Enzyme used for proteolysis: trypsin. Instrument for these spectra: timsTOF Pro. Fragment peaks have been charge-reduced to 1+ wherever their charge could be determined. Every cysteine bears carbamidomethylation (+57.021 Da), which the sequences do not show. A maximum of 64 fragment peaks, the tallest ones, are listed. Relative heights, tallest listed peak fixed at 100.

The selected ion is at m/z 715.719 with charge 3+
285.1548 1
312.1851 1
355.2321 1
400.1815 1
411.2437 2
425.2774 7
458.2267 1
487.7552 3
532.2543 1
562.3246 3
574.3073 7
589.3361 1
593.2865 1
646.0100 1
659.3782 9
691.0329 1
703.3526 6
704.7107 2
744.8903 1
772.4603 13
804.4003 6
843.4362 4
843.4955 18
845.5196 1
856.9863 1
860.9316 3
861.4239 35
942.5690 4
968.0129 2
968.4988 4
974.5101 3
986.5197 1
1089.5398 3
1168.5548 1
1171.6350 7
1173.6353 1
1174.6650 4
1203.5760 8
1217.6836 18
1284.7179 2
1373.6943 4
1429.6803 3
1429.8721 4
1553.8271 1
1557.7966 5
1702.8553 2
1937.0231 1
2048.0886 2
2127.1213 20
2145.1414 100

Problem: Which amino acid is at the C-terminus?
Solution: It is arginine (R).

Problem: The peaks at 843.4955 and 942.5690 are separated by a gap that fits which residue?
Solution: The spacing comes out at 99.0735. That corresponds to valine (V), residue mass 99.0684.

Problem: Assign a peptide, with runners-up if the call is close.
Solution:
1. PLK[hydroxyisobutyryl]YAIAVNDLGTEYVHR	90%

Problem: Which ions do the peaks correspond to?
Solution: 285.1548 int. AVN, 355.2321 int. AIAV, 400.1815 int. AVND, 411.2437 y3, 425.2774 b3, 487.7552 y8²⁺, 562.3246 int. LK[hydroxyisobutyryl]YA, 574.3073 y4, 593.2865 y10-H2O²⁺, 659.3782 b5, 703.3526 y5, 772.4603 b6, 804.4003 y6, 843.4955 b7, 860.9316 y15²⁺, 861.4239 y7, 942.5690 b8, 968.0129 y16²⁺, 974.5101 y8, 1089.5398 y9, 1171.6350 b10, 1203.5760 y10, 1284.7179 b11, 1373.6943 y12, 1553.8271 b14-H2O, 1557.7966 y14, 1702.8553 y15-H2O, 2048.0886 y17, 2145.1414 precursor